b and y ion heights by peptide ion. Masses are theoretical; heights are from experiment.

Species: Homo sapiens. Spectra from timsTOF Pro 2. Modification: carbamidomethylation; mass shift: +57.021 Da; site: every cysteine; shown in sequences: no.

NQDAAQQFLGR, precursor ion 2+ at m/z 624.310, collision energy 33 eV
1005.511 999 y9
819.447 899 y7
620.352 883 y5
492.293 866 y4
628.269 755 b6
500.210 717 b5
890.484 580 y8
232.140 535 y2
748.410 402 y6
243.109 369 b2
903.396 332 b8

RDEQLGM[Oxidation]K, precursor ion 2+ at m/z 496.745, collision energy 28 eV
721.355 999 y6
699.342 868 b6
592.312 776 y5
294.148 756 y2
529.237 730 b4
401.178 703 b3
642.321 565 b5
846.377 506 b7

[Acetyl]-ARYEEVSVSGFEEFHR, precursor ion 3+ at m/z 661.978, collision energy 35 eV
504.730 999 y8(2+)
432.704 739 y6(2+)
346.156 641 b5(2+)
921.421 582 y7
691.305 527 b5
877.405 514 b7
597.781 498 y10(2+)
439.206 456 b7(2+)
532.256 413 b9(2+)
717.331 342 y5
790.373 342 b6
562.262 316 b4
459.246 283 y3
433.219 280 b3
588.289 277 y4
905.408 270 b15(2+)
864.400 254 y6
1396.638 241 b12
1107.522 231 y9
1063.505 195 b9
976.473 185 b8
1008.453 166 y8
1120.527 88 b10

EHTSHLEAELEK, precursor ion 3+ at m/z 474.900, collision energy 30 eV
453.209 999 b8(2+)
528.272 641 y9(2+)
353.169 586 b6(2+)
831.446 556 y7
389.239 521 y3
276.155 500 y2
718.362 500 y6
905.411 435 b8
267.109 383 b2
592.247 375 b5
834.374 375 b7
417.691 207 b7(2+)
589.319 142 y5